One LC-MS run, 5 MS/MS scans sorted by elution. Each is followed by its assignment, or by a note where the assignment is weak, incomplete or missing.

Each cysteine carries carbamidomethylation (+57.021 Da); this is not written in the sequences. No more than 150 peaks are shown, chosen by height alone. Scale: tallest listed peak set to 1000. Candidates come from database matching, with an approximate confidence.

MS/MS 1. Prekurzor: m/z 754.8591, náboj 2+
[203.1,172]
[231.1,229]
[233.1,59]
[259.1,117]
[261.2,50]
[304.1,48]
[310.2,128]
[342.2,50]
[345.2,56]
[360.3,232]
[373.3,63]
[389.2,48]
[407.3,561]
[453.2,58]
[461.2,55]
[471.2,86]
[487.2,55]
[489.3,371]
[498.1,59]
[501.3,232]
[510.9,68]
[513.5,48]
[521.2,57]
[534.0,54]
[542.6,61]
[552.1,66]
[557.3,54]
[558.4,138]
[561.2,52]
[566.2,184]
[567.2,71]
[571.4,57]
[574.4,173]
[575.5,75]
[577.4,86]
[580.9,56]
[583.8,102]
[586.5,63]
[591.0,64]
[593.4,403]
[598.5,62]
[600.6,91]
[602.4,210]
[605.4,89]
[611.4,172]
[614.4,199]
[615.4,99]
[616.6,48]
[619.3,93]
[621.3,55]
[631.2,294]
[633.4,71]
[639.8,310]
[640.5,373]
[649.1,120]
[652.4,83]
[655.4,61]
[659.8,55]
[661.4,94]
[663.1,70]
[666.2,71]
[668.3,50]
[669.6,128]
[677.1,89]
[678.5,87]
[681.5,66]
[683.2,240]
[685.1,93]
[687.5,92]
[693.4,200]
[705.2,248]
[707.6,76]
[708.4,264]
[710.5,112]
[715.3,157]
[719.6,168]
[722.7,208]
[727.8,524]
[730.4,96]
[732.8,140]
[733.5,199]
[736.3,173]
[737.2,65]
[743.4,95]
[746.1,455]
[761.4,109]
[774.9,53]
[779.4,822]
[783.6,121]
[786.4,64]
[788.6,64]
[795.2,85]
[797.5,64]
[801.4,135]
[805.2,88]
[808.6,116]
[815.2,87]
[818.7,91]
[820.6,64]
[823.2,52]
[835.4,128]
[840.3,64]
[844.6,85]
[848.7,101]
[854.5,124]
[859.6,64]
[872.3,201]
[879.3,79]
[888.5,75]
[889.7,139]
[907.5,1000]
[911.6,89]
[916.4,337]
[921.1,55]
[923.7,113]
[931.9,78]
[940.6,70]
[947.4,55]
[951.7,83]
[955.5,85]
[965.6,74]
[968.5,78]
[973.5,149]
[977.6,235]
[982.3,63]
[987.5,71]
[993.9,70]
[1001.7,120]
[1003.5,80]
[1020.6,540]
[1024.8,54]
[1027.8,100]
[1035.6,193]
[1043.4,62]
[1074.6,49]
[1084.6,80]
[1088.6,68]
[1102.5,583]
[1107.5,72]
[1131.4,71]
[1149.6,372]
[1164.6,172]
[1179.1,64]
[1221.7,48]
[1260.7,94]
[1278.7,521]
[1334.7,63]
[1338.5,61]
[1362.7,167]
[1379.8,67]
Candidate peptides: {"TEEDLKAEGEPYK": "more likely than not, 70%"}
Annotated peaks:
ion	m/z
a2	203.1
b2	231.1
y2	310.2
b3-18	342.2
b3	360.3
y3-18	389.2
y3	407.3
y5	593.4
y11^2	639.8
p-18^2	746.1
a8	888.5
b8	916.4
b9-18	955.5
b9	973.5
b10	1102.5
y10	1149.6
y11-18	1260.7
y11	1278.7
b12	1362.7

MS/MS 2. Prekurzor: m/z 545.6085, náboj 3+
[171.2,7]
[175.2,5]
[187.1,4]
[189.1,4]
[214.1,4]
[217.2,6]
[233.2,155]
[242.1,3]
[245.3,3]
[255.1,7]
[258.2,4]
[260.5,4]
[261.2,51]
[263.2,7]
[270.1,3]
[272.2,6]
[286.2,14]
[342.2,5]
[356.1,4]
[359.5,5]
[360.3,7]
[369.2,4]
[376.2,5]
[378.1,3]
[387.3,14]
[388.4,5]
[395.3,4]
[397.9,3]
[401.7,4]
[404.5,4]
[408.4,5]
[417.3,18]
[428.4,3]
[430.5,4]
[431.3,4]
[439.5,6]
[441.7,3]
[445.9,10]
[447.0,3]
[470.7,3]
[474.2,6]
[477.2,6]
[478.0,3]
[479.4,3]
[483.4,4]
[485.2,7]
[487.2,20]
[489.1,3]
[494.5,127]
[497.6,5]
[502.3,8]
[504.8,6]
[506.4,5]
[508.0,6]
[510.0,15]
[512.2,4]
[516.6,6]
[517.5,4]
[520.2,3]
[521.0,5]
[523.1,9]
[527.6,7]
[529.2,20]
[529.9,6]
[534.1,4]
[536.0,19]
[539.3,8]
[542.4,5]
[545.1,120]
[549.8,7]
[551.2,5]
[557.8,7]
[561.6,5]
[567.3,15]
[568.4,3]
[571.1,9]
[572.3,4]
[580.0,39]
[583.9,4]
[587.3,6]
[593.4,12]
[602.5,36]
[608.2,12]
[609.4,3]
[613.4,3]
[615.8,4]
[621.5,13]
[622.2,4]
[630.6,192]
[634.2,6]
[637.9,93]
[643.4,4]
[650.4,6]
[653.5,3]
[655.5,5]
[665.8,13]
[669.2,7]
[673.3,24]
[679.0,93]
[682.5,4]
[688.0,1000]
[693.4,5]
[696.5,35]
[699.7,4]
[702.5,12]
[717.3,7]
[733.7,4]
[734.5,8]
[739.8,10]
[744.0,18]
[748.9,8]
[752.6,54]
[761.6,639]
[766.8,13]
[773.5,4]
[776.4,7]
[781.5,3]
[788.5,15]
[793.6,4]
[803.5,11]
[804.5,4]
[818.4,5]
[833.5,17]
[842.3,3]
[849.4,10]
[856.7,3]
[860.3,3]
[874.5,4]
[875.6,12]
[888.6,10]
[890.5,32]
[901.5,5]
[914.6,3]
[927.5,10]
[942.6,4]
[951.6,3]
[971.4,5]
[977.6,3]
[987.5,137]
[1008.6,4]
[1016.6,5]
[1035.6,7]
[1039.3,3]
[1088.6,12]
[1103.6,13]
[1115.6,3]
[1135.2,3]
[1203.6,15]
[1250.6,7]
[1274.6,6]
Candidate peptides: {"IFDTTLRDGEQSPR": "almost certain, 98%"}
Annotated peaks:
ion	m/z
a2	233.2
b2	261.2
y10^2	580.0
y11^2	630.6
y12-18^2	679.0
y12^2	688.0
y13-18^2	752.6
y13^2	761.6

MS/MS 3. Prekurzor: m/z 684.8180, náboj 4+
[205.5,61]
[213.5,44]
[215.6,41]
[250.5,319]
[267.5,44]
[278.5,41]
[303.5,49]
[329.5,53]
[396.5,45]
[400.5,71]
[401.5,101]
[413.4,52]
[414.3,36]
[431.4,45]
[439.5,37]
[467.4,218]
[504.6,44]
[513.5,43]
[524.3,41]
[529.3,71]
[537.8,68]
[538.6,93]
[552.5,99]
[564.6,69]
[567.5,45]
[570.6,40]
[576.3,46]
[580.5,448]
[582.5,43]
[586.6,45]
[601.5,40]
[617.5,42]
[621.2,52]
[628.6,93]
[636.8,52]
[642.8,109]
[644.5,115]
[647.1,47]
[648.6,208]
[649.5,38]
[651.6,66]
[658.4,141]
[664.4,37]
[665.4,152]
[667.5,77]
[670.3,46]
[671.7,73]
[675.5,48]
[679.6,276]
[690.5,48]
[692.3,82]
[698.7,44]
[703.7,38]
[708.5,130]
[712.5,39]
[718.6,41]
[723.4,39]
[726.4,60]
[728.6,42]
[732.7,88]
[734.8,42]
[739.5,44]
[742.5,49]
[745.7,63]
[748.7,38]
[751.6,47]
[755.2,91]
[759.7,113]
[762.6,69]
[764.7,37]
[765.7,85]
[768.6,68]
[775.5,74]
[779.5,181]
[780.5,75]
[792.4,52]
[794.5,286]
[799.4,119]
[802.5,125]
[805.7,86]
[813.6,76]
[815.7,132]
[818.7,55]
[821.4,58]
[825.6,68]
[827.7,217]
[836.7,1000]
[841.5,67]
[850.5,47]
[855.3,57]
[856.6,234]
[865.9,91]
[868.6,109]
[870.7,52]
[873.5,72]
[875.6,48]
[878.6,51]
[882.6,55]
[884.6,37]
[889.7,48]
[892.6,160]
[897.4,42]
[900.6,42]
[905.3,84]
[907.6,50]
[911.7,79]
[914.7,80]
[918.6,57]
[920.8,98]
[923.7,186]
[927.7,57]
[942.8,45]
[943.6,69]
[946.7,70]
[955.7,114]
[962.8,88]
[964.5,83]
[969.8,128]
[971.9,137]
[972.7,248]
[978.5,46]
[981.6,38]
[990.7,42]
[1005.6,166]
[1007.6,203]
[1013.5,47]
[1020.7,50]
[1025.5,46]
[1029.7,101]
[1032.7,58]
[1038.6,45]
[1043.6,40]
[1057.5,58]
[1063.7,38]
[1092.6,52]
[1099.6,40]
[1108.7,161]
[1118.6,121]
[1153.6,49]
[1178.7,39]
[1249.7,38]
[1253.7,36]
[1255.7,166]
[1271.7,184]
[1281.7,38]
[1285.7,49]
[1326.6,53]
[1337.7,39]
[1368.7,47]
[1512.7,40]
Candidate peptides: none found

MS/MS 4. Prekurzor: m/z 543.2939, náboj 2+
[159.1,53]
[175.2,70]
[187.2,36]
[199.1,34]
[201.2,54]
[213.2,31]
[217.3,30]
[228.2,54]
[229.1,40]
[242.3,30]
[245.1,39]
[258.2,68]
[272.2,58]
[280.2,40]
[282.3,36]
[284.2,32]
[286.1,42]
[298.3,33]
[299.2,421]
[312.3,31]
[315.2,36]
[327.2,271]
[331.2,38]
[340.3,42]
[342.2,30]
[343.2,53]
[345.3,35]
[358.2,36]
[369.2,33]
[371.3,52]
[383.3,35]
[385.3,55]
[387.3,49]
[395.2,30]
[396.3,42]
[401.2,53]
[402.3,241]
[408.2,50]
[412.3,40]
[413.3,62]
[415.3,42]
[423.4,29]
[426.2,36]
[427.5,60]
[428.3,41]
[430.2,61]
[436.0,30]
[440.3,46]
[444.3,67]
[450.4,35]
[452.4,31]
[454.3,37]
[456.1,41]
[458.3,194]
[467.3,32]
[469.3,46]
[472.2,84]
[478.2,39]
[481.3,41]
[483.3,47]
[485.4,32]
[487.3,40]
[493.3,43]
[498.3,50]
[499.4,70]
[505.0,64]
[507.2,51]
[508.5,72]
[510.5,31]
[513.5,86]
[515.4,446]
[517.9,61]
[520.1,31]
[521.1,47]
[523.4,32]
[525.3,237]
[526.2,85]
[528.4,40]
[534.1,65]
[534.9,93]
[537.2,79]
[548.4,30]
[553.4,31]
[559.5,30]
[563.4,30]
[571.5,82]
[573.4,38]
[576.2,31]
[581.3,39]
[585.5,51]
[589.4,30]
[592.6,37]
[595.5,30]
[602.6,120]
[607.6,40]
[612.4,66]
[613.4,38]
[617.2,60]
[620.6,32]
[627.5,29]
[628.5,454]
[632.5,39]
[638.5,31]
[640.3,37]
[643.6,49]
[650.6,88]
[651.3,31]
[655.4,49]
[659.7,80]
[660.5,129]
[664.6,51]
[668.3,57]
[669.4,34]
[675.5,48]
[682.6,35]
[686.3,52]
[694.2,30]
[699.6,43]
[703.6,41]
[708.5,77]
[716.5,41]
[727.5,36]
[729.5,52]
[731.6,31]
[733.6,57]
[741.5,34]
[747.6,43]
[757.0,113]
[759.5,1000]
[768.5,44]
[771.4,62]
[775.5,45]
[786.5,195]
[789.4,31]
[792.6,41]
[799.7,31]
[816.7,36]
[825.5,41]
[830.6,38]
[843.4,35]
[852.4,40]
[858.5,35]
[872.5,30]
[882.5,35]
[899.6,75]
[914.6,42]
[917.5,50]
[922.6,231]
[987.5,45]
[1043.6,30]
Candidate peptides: {"YYMLIGGIR": "highly likely, 90%"}
Annotated peaks:
ion	m/z
y1	175.2
a2	299.2
b2	327.2
y3	345.3
y4	402.3
b3-18	440.3
b3	458.3
y5	515.4
b4	571.5
y6	628.5
y7	759.5
y8	922.6

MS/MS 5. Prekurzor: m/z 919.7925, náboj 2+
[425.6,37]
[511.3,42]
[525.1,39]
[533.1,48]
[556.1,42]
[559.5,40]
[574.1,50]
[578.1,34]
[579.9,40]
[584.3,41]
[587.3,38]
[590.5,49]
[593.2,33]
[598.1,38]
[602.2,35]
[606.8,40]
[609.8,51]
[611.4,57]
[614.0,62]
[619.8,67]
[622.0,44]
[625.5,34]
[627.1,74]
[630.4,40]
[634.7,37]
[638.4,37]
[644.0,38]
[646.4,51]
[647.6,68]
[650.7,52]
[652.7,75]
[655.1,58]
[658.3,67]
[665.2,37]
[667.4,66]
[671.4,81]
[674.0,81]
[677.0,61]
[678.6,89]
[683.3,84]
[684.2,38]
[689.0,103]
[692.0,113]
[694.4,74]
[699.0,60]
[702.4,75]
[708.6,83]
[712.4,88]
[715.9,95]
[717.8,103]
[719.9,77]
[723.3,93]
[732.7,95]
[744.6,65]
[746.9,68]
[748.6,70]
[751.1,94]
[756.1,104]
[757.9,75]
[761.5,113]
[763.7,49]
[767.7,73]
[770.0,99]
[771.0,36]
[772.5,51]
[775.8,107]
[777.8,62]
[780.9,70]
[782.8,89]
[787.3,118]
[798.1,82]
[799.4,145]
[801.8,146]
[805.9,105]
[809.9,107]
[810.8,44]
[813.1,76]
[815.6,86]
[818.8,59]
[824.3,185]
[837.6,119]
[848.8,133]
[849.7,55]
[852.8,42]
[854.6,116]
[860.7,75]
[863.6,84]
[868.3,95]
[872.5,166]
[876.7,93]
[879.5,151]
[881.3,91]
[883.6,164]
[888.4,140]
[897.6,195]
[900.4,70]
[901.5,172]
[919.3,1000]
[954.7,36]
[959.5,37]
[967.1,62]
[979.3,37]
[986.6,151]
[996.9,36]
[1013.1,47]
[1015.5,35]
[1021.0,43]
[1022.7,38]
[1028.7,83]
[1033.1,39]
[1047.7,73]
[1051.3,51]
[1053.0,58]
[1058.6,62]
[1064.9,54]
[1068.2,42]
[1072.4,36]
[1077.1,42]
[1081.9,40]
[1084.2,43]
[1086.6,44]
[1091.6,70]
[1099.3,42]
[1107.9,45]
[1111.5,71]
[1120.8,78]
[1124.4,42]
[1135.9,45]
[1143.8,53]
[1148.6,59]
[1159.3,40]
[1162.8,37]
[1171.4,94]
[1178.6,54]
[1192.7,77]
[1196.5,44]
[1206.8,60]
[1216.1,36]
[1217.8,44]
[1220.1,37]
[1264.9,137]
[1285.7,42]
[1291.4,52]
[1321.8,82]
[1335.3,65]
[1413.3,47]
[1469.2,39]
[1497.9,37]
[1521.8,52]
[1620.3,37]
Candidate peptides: none found

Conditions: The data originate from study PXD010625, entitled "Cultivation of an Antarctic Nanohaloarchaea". Sample details: run type: fraction series; organism: Candidatus Nanohaloarchaeum antarcticus with Halorubrum lacusprofundi (enrichment co-culture); material: cells (whole cell protein extract); extract: SDS-PAGE gel slice, in-gel trypsin digest; fraction: gel slice 52-95 kDa. enzyme=trypsin. MS instrument: Orbitrap Fusion Lumos. MS2 resolution: low (0.5 m/z tolerance).